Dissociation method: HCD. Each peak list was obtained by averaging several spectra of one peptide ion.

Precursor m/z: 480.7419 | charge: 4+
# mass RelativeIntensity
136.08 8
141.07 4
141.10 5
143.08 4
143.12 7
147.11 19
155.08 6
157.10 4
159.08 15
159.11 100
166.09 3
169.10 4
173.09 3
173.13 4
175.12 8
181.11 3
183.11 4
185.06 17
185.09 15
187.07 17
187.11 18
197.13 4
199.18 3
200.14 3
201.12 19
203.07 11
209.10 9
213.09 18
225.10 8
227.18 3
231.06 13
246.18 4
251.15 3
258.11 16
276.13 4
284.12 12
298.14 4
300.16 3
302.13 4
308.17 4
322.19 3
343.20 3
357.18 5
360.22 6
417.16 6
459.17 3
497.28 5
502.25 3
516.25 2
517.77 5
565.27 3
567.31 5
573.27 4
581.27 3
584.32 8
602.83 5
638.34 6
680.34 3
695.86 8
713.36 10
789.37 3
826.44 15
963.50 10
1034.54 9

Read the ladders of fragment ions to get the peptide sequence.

The neutral mass is 1918.938 Da for the 4+ precursor at m/z 480.7419.

Beginning at water plus a proton (19.018), read the y ions from the C-terminus:
y1 147.11: +128.09 = K
y2 246.18: +99.07 = V
y3 360.22: +114.04 = N
y4 497.28: +137.06 = H
y5 584.32: +87.04 = S
y6 713.36: +129.04 = E
y7 826.44: +113.08 = L/I
y8 963.50: +137.06 = H
y9 1034.54: +71.04 = A
Final y -> MH+: 885.41 = residues not identified by this step

The b-ion series, read from the N-terminus, with a start of 1.007 (one proton):
b2 187.11: +186.10 = possibly S + V
b3 302.13: +115.02 = D
b4 417.16: +115.03 = D

Joining the ladders at b 417.16 and y 1034.54: 469.25 = residues not identified by this step

Reading, N- to C-terminus: {186.10}DD{469.25}AHLESHNVK (unresolved stretches are given as masses). L stands for leucine or isoleucine, which have the same mass.

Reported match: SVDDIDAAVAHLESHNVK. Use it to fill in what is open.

SV accounts for the 186.10 gap (calc. 186.100).
IDAAV accounts for the 469.25 gap (calc. 469.254).
Peptide mass: 1918.938 Da (calculated).

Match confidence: very strong, 99%
Assignments:
mz,ion
143.08,internal AA
147.11,y1
159.08,internal DA-CO
159.11,a2
169.10,b2-H2O
181.11,internal AH-CO
187.07,internal DA
187.11,b2
203.07,internal DD-CO
209.10,internal AH
225.10,internal SH
231.06,internal DD
246.18,y2
251.15,internal HL
258.11,internal DAA
284.12,b3-H2O
300.16,internal IDA
302.13,b3
308.17,internal VAH
322.19,internal AHL
343.20,y3-NH3
357.18,internal DAAV
360.22,y3
417.16,b4
459.17,internal DDID
497.28,y4
517.77,y9^2
567.31,y10^2
584.32,y5
602.83,y11^2
638.34,y12^2
695.86,y13^2
713.36,y6
826.44,y7
963.50,y8
1034.54,y9